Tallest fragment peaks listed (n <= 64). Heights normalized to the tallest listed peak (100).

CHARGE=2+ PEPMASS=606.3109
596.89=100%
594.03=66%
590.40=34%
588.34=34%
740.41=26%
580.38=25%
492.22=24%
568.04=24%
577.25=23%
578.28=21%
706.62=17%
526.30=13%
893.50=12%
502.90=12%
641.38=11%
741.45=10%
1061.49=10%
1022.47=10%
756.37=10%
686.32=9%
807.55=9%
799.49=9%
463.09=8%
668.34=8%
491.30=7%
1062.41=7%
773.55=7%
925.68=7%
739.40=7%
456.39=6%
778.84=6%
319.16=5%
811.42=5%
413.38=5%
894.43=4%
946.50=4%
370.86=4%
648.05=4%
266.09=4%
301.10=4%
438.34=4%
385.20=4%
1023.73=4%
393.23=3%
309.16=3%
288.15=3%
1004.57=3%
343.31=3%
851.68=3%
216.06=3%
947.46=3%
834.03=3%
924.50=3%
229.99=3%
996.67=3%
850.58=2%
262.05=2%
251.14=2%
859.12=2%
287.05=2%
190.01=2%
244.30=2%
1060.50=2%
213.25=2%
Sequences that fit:
* GK(+4)EHDDIFDK(+4) (prob. 99%)
Modifications: a SILAC label on K2 and a SILAC label on K10 | Molecular formula: C52H70[2H]8N14O19 | Calculated mass: 1210.6070 Da | Error: +0.2 ppm | Intensity explained: 38% | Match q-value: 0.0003 | Source protein: Dynamin-like GTPase OPA1, mitochondrial (OPA1, O60313) | Position in protein: 690-699 | Taxon: Homo sapiens | Neutral mass: 1210.607 Da | Order not fixed by the main ion series: G1-K2
Ion assignments: y(2) 266.09, b(3)-H2O 301.10, b(3) 319.16, y(3) 413.38, b(4) 456.39, y(8)-H2O(2+) 502.90, y(4) 526.30, precursor-H2O(2+) 596.89, y(5) 641.38, b(6)-H2O 668.34, b(6) 686.32, y(6)-NH3 739.40, y(6) 756.37, b(7) 799.49, y(7) 893.50, y(7) M+1 894.43, b(8) 946.50, b(8) M+1 947.46, y(8)-H2O 1004.57, y(8) 1022.47, b(9) 1061.49, b(9) M+1 1062.41

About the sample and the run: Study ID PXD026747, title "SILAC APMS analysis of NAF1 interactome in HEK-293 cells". Origin (species): Homo sapiens. Affinity purification of GFP-tagged H/ACA RNP proteins (NAF1, NHP2, GAR1) from inducible HEK293 cells with SILAC labelling against control cells without the tagged protein. The aim is to map the interactome and the assembly intermediates of box H/ACA RNPs. Enzymatic digestion was performed using trypsin. The instrument in this experiment was LTQ Orbitrap Elite. Fragment tolerance: 0.5 m/z.